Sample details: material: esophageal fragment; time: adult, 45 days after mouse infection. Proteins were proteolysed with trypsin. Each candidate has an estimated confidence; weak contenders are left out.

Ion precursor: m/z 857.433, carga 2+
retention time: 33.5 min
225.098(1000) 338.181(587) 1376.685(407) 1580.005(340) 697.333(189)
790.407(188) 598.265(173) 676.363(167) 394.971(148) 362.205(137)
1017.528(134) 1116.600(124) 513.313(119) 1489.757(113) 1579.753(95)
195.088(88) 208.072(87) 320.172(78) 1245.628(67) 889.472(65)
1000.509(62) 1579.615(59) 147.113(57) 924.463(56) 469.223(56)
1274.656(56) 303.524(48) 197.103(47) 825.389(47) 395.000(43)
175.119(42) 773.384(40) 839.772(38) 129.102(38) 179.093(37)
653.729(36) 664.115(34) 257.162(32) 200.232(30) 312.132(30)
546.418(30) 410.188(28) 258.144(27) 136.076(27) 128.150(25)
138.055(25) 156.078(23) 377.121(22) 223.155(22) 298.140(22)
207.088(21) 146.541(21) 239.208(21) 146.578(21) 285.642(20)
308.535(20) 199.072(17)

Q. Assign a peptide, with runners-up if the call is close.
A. SHIMEVQVNGGTVSQK
Confidence in the match: firm

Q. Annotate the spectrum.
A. 225.10 (b2), 338.18 (b3), 1376.69 (y13), 697.33 (b6), 790.41 (y8), 598.27 (b5), 676.36 (y7), 362.21 (y3), 1017.53 (y10), 1116.60 (y11), 1489.76 (y14), 320.17 (b3-H2O), 1245.63 (y12), 889.47 (y9), 1000.51 (y10-NH3), 147.11 (y1), 924.46 (b8), 469.22 (b4), 197.10 (a2), 825.39 (b7), 773.38 (y8-NH3), 129.10 (y1-H2O), 257.16 (y2-H2O), 258.14 (y2-NH3), 207.09 (b2-H2O)